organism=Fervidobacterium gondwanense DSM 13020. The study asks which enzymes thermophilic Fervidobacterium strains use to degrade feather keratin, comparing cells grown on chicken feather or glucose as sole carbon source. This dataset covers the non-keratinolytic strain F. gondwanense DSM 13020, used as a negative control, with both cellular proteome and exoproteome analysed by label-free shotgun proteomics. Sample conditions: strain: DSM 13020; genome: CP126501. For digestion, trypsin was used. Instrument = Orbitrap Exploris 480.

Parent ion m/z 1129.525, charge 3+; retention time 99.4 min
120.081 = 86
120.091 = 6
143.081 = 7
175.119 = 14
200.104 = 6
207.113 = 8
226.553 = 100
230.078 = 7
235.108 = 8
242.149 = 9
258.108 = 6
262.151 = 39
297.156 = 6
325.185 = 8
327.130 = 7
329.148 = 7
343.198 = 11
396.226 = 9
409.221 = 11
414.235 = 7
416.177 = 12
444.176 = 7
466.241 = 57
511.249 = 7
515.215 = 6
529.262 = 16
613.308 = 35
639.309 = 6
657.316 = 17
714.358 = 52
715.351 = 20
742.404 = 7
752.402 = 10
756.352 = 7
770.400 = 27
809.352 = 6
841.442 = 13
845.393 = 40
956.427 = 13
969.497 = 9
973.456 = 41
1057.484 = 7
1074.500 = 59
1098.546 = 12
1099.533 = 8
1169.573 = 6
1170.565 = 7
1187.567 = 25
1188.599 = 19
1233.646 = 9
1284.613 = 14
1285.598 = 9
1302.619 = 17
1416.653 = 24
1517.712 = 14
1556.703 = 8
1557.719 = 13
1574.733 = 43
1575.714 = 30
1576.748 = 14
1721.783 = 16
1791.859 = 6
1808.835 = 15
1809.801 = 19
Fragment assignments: 120.081 (imm F), 1074.500 (y_9), 466.241 (y_4), 714.358 (y_6), 1574.733 (y_14), 973.456 (y_8), 845.393 (y_7), 262.151 (y_2), 613.308 (y_5), 770.400 (b_8), 1187.567 (y_10), 1416.653 (y_12), 657.316 (b_7), 1302.619 (y_11), 529.262 (b_6), 1721.783 (y_15), 1808.835 (y_16), 175.119 (y_1), 1284.613 (b_13), 1517.712 (y_13), 1557.719 (y_14-NH3), 956.427 (y_8-NH3), 841.442 (b_9), 1098.546 (b_11), 416.177 (int TADQ), 409.221 (y_3), 343.198 (b_4), 752.402 (b_8-H2O), 242.149 (b_3), 1285.598 (y_11-NH3), 396.226 (b_5-H2O), 969.497 (b_10), 235.108 (int FS), 1556.703 (y_14-H2O), 325.185 (b_4-H2O), 207.113 (int FS-CO), 414.235 (b_5), 511.249 (b_6-H2O), 230.078 (int ND), 1057.484 (y_9-NH3), 1170.565 (y_10-NH3), 742.404 (a_8), 143.081 (b_2), 329.148 (int AQE), 1169.573 (b_12), 258.108 (int QE), 639.309 (b_7-H2O), 200.104 (int AQ)
ID: AAVTADQIAQEADFFSFGTNDLTQMTFGFSR
Estimated probability: 0.99
PTMs: none; Elemental formula: C150H220N38O50S; Explained intensity: 77%; Backbone bonds with an ion: 28 of 30; Order not shown by the fragments: none